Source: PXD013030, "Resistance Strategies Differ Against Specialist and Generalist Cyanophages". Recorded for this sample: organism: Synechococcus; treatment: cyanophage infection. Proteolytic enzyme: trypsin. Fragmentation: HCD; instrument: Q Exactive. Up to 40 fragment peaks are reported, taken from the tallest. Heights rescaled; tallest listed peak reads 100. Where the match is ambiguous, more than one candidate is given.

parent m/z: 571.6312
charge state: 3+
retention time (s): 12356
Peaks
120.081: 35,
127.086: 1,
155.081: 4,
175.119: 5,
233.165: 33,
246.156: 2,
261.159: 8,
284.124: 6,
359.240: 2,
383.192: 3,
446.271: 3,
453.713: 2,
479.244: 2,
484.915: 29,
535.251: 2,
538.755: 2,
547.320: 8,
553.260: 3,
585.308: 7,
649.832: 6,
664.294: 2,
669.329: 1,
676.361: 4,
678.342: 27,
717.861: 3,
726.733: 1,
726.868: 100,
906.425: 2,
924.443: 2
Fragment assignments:
mz,ion
120.081,immonium F
127.086,int PG-28
155.081,int PG
175.119,y1
233.165,a2
246.156,y2
261.159,b2
359.240,y3
446.271,y4
484.915,y14^3
547.320,y5
649.832,y12^2
676.361,y6
678.342,y13^2
717.861,y14-18^2
726.868,y14^2
906.425,b9-18
924.443,b9
Matches:
- FLPGEVTSAIETSLAR + a sodium ion in place of a proton (+21.982 Da) (site open) (0.90)